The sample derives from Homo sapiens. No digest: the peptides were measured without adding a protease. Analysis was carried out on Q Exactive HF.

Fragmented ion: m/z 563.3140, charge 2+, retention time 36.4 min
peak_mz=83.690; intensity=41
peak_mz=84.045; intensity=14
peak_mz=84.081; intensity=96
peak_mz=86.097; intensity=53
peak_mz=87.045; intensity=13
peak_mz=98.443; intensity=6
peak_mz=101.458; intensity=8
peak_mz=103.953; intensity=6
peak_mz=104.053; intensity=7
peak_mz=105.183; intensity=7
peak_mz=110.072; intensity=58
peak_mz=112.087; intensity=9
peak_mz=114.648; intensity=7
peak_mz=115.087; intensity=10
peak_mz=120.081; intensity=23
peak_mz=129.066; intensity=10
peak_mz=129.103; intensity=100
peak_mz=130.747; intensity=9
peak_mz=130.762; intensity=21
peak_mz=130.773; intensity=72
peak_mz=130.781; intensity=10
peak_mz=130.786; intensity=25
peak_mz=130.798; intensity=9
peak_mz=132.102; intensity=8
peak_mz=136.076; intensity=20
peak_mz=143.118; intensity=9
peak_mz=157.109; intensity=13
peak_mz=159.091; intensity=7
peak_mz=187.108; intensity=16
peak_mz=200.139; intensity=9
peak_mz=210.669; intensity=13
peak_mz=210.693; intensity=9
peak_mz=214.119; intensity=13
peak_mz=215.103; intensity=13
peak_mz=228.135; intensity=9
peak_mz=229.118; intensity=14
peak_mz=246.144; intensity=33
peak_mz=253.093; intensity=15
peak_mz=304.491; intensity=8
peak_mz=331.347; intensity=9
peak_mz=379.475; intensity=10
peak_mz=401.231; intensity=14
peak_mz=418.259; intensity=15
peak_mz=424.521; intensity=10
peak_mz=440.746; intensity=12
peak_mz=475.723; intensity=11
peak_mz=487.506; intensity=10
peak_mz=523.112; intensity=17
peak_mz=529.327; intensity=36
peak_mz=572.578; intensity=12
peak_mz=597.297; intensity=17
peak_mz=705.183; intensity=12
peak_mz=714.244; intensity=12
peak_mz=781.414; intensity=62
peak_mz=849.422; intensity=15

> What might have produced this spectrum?
RLMKHDVNL
How sure: 99%
Alternative assignments: none

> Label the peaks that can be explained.
- y1, 132.10
- y2, 246.14
- y5, 597.30
- b3, 401.23
- b4, 529.33
- b6, 781.41
- b7++, 440.75
- y2-H2O, 228.14
- y2-NH3, 229.12
- Imm-K-NH3, 84.08
- Imm-L/I, 86.10
- Imm-M, 104.05
- Imm-H, 110.07
- Imm-R-NH3, 112.09

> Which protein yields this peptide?
Pre-mRNA-processing-splicing factor 8 (PRPF8, Q6P2Q9), residues 1141 to 1149.

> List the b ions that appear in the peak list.
b3, b4, b6 and b7.

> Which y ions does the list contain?
y1, y2 and y5.